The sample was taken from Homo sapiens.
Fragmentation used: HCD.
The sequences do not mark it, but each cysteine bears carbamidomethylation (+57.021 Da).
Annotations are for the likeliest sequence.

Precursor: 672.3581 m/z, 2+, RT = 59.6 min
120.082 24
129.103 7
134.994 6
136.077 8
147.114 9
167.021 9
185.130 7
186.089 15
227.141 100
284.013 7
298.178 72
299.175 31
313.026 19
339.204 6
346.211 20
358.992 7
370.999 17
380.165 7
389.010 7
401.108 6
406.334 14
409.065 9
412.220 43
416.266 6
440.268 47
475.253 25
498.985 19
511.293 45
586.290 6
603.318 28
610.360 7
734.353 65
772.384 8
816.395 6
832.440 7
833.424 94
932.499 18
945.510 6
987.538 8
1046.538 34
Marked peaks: y1-H2O 129.103, y1 147.114, int(LA) 185.130, int(AN) 186.089, b2 227.141, b3 298.178, int(LAN) 299.175, y3 346.211, b4 412.220, y4 475.253, b5 511.293, y5-NH3 586.290, y5 603.318, b6 610.360, y6 734.353, y7-NH3 816.395, y7 833.424, y8 932.499, y9 1046.538
Possible peptides:
#1 [Acetyl]-ALANVVMQEAQK, confident
Modifications: acetylation on the N-terminus
Formula: C57H98N16O19S
Theoretical neutral mass: 1342.6915 Da
Mass error: +7.6 ppm
Explained intensity: 72%
Cleavages seen: 9 of 11
Protein's organism: Homo sapiens
Measured neutral mass: 1342.702 Da
Residues the ladder does not order: A1-L2, A10-Q11